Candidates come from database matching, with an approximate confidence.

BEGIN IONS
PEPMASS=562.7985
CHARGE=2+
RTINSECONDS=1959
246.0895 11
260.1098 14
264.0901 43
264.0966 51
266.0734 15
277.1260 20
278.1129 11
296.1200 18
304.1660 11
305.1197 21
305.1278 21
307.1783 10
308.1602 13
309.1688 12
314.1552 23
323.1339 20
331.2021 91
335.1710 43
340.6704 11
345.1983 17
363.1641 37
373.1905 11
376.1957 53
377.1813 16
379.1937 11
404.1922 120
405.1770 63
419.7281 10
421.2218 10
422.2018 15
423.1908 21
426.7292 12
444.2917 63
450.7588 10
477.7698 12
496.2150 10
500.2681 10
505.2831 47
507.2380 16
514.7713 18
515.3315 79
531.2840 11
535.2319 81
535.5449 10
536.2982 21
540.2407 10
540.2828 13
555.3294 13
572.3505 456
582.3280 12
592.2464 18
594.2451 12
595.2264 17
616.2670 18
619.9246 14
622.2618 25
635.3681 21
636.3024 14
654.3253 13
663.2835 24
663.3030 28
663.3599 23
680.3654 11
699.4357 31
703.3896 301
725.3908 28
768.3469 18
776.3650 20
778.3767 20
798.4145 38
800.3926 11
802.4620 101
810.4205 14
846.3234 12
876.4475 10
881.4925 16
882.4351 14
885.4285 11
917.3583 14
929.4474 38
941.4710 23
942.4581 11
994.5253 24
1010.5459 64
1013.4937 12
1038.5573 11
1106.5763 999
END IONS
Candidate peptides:
1) NE[Dehydrated]PVMGAIVGR	85%
2) another sequence or form	15%
Modified residues: dehydration on E2 | Calculated mass: 1123.5808 Da | Precursor mass error: +1.5 ppm | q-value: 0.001 | From protein: 30S ribosomal protein S1 (CCNA_03702, A0A0H3CCW5) | Location: 115-125 | Protein's organism: Caulobacter vibrioides | Observed mass: 1123.582 Da | Residues the ladder does not order: E2-P3, I8-R11
Assignments: {"y4": 444.2917, "y5 +A": 515.3315, "y6 +G": 572.3505, "y7 +M": 703.3896, "y8 +V": 802.4620, "y10 +E[Dehydrated]P": 1010.5459, "b3 +NE[Dehydrated]P": 323.1339, "b4 +V": 422.2018, "y6-NH3": 555.3294, "b4-H2O": 404.1922, "b4-NH3": 405.1770, "b5-H2O": 535.2319, "b7-H2O": 663.2835, "int E[Dehydrated]PV": 308.1602, "int MGAI": 373.1905}

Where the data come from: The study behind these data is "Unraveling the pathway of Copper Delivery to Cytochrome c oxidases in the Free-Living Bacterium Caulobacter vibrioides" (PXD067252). Organism: Caulobacter vibrioides NA1000. Sample details: strain: NA1000; material: whole cells. Digested with trypsin. Recorded on timsTOF Pro.